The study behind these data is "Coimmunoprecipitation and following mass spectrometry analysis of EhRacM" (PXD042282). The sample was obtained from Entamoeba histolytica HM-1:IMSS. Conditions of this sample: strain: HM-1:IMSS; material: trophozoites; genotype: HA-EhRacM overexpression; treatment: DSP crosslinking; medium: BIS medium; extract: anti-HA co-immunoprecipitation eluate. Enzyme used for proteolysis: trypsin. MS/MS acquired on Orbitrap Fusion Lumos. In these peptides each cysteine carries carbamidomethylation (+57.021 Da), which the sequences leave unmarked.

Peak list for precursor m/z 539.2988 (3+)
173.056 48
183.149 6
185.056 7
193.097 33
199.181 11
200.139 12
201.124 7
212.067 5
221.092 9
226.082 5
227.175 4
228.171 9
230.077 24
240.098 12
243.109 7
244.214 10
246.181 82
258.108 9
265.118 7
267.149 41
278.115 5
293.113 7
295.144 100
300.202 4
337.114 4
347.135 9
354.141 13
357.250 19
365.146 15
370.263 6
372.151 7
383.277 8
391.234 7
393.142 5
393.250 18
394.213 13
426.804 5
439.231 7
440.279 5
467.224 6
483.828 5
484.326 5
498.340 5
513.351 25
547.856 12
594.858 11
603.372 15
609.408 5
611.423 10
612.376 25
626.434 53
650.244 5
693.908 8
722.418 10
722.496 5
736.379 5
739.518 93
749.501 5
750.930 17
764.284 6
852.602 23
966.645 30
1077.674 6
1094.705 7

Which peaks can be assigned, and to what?
y3 = 357.250; y4 = 513.351; y5 = 626.434; y6 = 739.518; y6++ = 370.263; y7 = 852.602; y7++ = 426.804; y8 = 966.645; y8++ = 483.828; y9 = 1094.705; y9++ = 547.856; y10++ = 612.376; y11++ = 693.908; y12++ = 722.418; y13++ = 750.930; b2 = 173.056; b3 = 230.077; b4 = 393.142; b6 = 650.244; b7 = 764.284; y5-NH3 = 609.408; y6-NH3 = 722.496; y9-NH3 = 1077.674; y10-H2O++ = 603.372; b3-H2O = 212.067; a4 = 365.146; internal-GY-CO = 193.097; internal-IL-CO = 199.181; internal-GY = 221.092; internal-IL = 227.175; internal-EQ-H2O = 240.098; internal-QN = 243.109; internal-EQ = 258.108; internal-YE-CO = 265.118; internal-GGY = 278.115; internal-YE = 293.113; internal-EQN-H2O = 354.141; internal-EQN = 372.151; internal-LLR = 383.277; y8++ isotope = 484.326

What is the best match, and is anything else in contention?
#1 N[Deamidated]GGYEQNILLRPLK [0.99]

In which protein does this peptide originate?
Galactose/N-acetyl-D-galactosamine lectin light subunit 1 (lgl1, Q03077), residues 119 to 132; the same sequence is also encoded elsewhere (other genes: 1).

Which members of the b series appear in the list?
b2, b3, b4, b6 and b7.

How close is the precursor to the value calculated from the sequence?
The calculated m/z comes out at 539.2983, for an error of +1.0 ppm.

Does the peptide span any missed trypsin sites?
No missed sites.